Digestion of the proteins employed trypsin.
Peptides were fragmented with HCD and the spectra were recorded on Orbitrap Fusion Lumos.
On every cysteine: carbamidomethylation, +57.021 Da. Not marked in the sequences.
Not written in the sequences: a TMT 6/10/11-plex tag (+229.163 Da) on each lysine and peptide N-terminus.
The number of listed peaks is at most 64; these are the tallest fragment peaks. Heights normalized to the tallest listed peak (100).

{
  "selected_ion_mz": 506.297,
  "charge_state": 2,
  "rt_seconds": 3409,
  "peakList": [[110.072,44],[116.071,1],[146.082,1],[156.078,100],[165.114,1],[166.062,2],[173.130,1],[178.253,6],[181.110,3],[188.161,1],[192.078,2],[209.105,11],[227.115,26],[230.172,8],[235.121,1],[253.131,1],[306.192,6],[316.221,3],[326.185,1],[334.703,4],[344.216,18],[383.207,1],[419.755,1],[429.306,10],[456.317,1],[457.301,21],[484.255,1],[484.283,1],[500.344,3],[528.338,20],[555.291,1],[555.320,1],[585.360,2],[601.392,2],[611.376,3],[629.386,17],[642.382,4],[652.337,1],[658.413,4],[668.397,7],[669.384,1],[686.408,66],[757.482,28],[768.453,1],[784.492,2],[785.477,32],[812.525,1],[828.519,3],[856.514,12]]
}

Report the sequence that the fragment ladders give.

Precursor (2+) at m/z 506.297: neutral mass 1010.579 Da.

y ions, from the C-terminus, starting at water plus a proton (19.018):
y1 156.078: +137.060 = H
y2 227.115: +71.037 = A
y3 326.185: +99.070 = V
y4 383.207: +57.022 = G
y5 484.255: +101.048 = T
y6 555.291: +71.036 = A
From the final y ion to the whole peptide (MH+): 456.30 = a gap that could be A + R, or L/I + N, or Q + V, after taking off the terminal +229.16

In the b series, reading runs from the N-terminus and begins at a proton (1.007):
b1 344.216: +343.209 = N with the terminal +229.16
b2 457.301: +113.085 = L/I
b3 528.338: +71.037 = A
b4 629.386: +101.048 = T
b5 686.408: +57.022 = G
b6 785.477: +99.069 = V
b7 856.514: +71.037 = A
Gap between the last b ion and the whole peptide (MH+, less water): 137.06 = H

The match is the peptide NIATGVAH. Its calculated mass is 1010.571 Da. Telling L from I takes more than these masses.

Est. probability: 0.99
Identified fragments: 110.072: imm(H) | 156.078: y_1 | 209.105: y_2-18 | 227.115: y_2 | 230.172: tag ion | 316.221: a_1 | 326.185: y_3 | 344.216: b_1 | 383.207: y_4 | 429.306: a_2 | 457.301: b_2 | 484.255: y_5 | 500.344: a_3 | 528.338: b_3 | 555.291: y_6 | 601.392: a_4 | 611.376: b_4-18 | 629.386: b_4 | 658.413: a_5 | 668.397: b_5-18 | 669.384: b_5-17 | 686.408: b_5 | 757.482: a_6 | 768.453: b_6-17 | 785.477: b_6 | 828.519: a_7 | 856.514: b_7